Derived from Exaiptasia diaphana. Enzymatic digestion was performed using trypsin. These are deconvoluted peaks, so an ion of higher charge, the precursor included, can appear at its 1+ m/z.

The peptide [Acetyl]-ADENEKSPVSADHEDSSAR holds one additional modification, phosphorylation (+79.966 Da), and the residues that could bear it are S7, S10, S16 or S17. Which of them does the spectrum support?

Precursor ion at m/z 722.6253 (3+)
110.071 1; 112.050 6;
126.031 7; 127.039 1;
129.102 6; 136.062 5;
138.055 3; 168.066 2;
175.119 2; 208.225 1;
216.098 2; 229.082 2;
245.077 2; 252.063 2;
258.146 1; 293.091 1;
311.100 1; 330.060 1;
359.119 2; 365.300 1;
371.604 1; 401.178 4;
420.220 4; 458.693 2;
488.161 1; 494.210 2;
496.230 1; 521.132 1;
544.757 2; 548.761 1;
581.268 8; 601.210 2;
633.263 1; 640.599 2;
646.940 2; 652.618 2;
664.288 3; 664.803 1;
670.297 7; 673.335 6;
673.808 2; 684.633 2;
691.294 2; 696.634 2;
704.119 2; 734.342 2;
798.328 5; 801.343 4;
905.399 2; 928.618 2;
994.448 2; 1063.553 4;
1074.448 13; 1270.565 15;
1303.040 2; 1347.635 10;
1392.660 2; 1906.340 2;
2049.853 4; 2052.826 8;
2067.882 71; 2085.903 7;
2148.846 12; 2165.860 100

Evidence: y10 at 1074.448 and y12 at 1270.565. Fits S7. Does not fit S10. A modification at S7 accounts for y4 at 420.220, y10 at 1074.448 and y12 at 1270.565, whereas one at S16 does not. Agreement with y4 at 420.220, y10 at 1074.448 and y12 at 1270.565 is found for S7 but not for S17. The location is S7: [Acetyl]-ADENEKS[Phospho]PVSADHEDSSAR.

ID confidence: secure, 99%
Fragment assignments:
110.071 → Imm-H
175.119 → y1
229.082 → b2
258.146 → internal VSA
359.119 → internal DEN
401.178 → y7 2+
420.220 → y4
458.693 → y8 2+
488.161 → internal DENE
494.210 → y9 2+
601.210 → b5
664.288 → y6
670.297 → y13-H3PO4 2+
734.342 → y14-H3PO4 2+
798.328 → b7-H3PO4
801.343 → y7
994.448 → b9-H3PO4
1074.448 → y10
1270.565 → y12
2052.826 → y18
2165.860 → parent